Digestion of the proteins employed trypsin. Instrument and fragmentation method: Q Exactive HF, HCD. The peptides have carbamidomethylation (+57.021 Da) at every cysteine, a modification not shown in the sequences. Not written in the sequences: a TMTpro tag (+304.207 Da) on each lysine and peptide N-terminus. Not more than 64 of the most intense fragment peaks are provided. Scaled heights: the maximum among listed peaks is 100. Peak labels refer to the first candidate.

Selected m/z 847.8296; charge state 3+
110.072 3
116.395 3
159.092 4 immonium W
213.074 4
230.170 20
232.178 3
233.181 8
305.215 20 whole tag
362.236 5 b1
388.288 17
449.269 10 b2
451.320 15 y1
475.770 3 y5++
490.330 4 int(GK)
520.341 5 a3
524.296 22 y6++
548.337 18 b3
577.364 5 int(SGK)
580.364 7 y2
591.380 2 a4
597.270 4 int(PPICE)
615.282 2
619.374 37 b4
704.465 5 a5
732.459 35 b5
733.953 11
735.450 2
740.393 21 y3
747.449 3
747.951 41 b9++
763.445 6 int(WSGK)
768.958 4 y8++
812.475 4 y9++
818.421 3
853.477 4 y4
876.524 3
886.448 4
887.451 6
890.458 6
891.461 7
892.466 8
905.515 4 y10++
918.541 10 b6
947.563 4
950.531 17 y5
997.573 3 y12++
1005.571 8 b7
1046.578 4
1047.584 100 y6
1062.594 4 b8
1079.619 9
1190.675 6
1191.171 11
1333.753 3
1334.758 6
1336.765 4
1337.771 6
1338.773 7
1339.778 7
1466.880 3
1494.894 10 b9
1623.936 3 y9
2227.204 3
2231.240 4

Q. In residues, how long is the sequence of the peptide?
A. The peptide has 15 residues.

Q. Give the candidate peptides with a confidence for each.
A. GSVAIWSGKPPICEK - high

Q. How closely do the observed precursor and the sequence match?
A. The computed m/z is 847.8275; the error is therefore +2.5 ppm.

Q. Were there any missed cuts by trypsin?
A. No missed cleavages.

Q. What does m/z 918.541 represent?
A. Ion: b6. m/z: 918.541. Corresponds to the first 6 residues (GSVAIW), charge 1+.